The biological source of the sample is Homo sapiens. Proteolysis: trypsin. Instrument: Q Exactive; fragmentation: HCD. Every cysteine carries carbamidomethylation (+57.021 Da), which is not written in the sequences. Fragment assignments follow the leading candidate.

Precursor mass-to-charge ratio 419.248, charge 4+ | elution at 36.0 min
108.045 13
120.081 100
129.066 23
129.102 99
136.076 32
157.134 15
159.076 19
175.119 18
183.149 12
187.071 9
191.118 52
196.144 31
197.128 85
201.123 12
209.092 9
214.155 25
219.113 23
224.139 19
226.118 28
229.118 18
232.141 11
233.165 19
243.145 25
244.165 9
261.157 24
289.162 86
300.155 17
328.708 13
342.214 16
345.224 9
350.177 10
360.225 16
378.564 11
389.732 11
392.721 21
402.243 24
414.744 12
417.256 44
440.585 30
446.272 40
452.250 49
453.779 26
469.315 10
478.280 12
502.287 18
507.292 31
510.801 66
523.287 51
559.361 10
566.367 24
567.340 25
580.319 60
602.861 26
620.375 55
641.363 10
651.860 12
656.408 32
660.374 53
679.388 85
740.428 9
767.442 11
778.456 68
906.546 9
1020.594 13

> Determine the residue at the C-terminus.
Arginine (R).

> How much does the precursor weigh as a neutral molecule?
That works out to 1672.963 Da: (m/z − 1.00728) × 4.

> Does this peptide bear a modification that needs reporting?
Nope.

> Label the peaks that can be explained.
175.119 y1, 232.141 y2, 289.162 y3, 417.256 y4, 580.319 y5, 679.388 y6, 778.456 y7, 389.732 y7++, 906.546 y8, 453.779 y8++, 1020.594 y9, 510.801 y9++, 567.340 y10++, 378.564 y10+++, 602.861 y11++, 402.243 y11+++, 660.374 y12++, 440.585 y12+++, 478.280 y13+++, 502.287 y9-NH3++, 651.860 y12-NH3++, 224.139 b2-H2O, 452.250 b4-H2O, 523.287 b5-H2O, 214.155 a2, 414.744 precursor-H2O++++, 159.076 internal DA-CO, 187.071 internal DA, 201.123 internal ID-CO, 229.118 internal ID, 243.145 internal NK, 300.155 internal IDA, 342.214 internal NKV, 136.076 imm. Y

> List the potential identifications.
  QIIDAINKVVYKGGR, probability 99%

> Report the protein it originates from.
Collagen alpha-3(VI) chain (COL6A3, P12111), residues 1701 to 1715.

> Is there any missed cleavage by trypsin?
Missed cleavages: 2; C-terminal to K8 and K12.

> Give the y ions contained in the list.
y1, y2, y3, y4, y5, y6, y7, y8, y9, y10, y11, y12 and y13.